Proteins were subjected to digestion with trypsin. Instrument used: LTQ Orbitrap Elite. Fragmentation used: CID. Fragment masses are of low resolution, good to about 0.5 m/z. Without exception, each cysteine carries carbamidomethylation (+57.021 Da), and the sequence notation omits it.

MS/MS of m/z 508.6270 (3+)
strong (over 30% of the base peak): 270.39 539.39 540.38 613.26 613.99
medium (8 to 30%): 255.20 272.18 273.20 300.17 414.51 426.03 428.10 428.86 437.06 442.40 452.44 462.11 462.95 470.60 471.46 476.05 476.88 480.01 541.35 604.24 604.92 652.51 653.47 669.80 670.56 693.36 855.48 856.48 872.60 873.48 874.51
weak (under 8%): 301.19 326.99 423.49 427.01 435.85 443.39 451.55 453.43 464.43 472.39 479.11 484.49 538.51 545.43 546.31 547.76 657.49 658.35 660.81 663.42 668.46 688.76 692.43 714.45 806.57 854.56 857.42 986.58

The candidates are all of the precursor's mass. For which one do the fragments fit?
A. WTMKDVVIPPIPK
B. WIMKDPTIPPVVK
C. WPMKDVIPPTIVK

Candidate B, WIMKDPTIPPVVK. b and y ions with a match: 2 for A, 13 for B and 5 for C.

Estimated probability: 0.99
Explained peaks: y5++ (270.39); a2+ (272.18); b2+ (300.17); y6++ (326.99); y8++ (426.03); b7++ (437.06); y4+ (442.40); y5+ (539.39); y11++ (613.26); y6+ (652.51); y12++ (669.80); b7+ (872.60)